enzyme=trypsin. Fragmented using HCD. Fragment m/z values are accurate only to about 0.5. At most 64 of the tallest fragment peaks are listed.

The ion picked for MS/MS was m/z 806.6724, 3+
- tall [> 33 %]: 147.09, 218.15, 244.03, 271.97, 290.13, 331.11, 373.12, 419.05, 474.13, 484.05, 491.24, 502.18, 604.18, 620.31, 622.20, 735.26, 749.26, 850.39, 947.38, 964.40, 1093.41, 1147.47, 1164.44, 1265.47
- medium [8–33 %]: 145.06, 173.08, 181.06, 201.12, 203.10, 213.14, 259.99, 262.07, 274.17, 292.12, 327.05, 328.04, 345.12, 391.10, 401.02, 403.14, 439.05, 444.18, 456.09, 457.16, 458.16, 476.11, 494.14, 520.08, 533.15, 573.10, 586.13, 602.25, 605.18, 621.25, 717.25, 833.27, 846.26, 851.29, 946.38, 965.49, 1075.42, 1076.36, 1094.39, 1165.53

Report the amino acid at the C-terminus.
K, that is, lysine.

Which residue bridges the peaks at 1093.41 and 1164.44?
The peaks are 71.03 apart, matching alanine (A) with residue mass 71.04.

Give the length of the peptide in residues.
22 residues in total.

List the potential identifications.
SGFSDGAIEC[Carbamidomethyl]ETAENTEEC[Carbamidomethyl]IAK [very high]

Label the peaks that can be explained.
147.09 is y1 | 218.15 is y2 | 331.11 is y3 | 491.24 is y4 | 620.31 is y5 | 749.26 is y6 | 850.39 is y7 | 964.40 is y8 | 1093.41 is y9 | 1164.44 is y10 | 1265.47 is y11 | 145.06 is b2 | 292.12 is b3 | 494.14 is b5 | 622.20 is b7 | 735.26 is b8 | 201.12 is y2-NH3 | 602.25 is y5-H2O | 946.38 is y8-H2O | 947.38 is y8-NH3 | 1075.42 is y9-H2O | 1076.36 is y9-NH3 | 1147.47 is y10-NH3 | 274.17 is b3-H2O | 476.11 is b5-H2O | 533.15 is b6-H2O | 604.18 is b7-H2O | 717.25 is b8-H2O | 846.26 is b9-H2O | 833.27 is y14-H2O++ or y7-NH3 | 605.18 is b7-H2O 13C | 621.25 is y5 13C | 851.29 is y7 13C | 965.49 is y8 13C | 1094.39 is y9 13C | 1165.53 is y10 13C

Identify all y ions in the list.
y1, y2, y3, y4, y5, y6, y7, y8, y9, y10 and y11.

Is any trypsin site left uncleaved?
None were missed.

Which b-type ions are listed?
b2, b3, b5, b7 and b8.

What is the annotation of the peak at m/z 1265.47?
m/z 1265.47 is identified as y11, representing the last 11 residues (TAENTEECIAK), charge 1+.